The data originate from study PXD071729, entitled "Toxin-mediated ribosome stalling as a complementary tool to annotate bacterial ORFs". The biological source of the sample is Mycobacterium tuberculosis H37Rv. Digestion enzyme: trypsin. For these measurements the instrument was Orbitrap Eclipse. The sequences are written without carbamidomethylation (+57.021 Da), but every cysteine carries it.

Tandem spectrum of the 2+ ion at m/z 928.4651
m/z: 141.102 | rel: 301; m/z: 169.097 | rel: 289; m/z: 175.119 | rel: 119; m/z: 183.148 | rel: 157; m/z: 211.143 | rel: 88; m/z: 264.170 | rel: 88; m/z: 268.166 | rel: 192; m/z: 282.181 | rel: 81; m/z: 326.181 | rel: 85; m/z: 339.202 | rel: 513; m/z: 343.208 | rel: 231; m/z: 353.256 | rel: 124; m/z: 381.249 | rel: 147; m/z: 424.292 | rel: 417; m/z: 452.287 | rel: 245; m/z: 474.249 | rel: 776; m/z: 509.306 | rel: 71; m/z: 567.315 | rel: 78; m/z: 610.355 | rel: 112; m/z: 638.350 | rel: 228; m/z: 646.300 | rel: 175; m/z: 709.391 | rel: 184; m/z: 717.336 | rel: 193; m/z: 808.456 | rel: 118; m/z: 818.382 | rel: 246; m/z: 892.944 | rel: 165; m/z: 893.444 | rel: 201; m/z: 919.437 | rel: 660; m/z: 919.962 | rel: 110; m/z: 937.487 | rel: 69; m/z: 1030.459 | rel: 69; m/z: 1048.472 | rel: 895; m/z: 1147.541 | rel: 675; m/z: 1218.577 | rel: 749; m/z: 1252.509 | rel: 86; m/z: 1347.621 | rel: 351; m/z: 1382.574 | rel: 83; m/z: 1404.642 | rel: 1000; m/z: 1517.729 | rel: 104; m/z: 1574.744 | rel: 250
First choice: APIGLGEAVETTAGDMPAR, firm
Modified residues: none; Elemental formula: C78H130N22O28S; Calculated monoisotopic mass: 1854.9146 Da; Precursor mass error: +0.6 ppm; Explained intensity: 96%; Source protein: Uncharacterized protein Rv1899c (Rv1899c, P9WK29); Taxon: Mycobacterium tuberculosis; Order not shown by the fragments: G14-D15, P17-A18
Annotation: 141.102 (a2), 169.097 (b2), 175.119 (y1), 183.148 (internal-PI-CO), 211.143 (internal-PI), 264.170 (b3-H2O), 268.166 (internal-PIG), 282.181 (b3), 326.181 (y3-NH3), 339.202 (b4), 343.208 (y3), 381.249 (internal-PIGL), 424.292 (a5), 452.287 (b5), 474.249 (y4), 509.306 (b6), 567.315 (internal-PIGLGE), 610.355 (a7), 638.350 (b7), 646.300 (y6), 709.391 (b8), 717.336 (y7), 808.456 (b9), 818.382 (y8), 892.944 (y18(2+)), 893.444 (y18(2+)+i), 919.437 (y9), 1030.459 (y10-H2O), 1048.472 (y10), 1147.541 (y11), 1218.577 (y12), 1347.621 (y13), 1404.642 (y14), 1517.729 (y15), 1574.744 (y16)